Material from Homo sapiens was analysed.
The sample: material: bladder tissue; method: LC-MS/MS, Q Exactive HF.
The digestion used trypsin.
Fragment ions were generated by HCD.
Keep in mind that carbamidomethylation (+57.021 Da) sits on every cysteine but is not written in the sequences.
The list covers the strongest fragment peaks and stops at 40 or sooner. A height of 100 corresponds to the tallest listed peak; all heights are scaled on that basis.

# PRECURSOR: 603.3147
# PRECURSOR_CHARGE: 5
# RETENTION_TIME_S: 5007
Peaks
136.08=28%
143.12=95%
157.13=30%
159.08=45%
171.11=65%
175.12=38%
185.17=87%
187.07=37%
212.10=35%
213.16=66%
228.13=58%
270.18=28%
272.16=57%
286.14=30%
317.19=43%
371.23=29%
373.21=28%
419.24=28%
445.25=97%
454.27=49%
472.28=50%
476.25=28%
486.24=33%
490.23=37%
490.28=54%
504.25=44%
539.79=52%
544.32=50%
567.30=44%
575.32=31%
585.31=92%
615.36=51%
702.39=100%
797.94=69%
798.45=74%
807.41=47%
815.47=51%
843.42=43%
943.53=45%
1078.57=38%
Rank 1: VQNTSLEAIVQNASSDNQGIQLSAVQAAR
Probability correct: 0.90
Alternatives: none
Error: +3.3 ppm
Explained intensity: 37%
Bond coverage: 10 of 28
Organism: Homo sapiens
Measured neutral mass: 3011.537 Da
Residues whose order the peaks leave open: V1-Q2, N3-A8, I9-I20
Annotation: y1 175.12 | b2 228.13 | int(LSA) 272.16 | y3 317.19 | int(LSAV) 371.23 | y4 445.25 | y5 544.32 | y6 615.36 | y7 702.39 | y8-NH3 798.45 | y8 815.47 | b8 843.42 | y9 943.53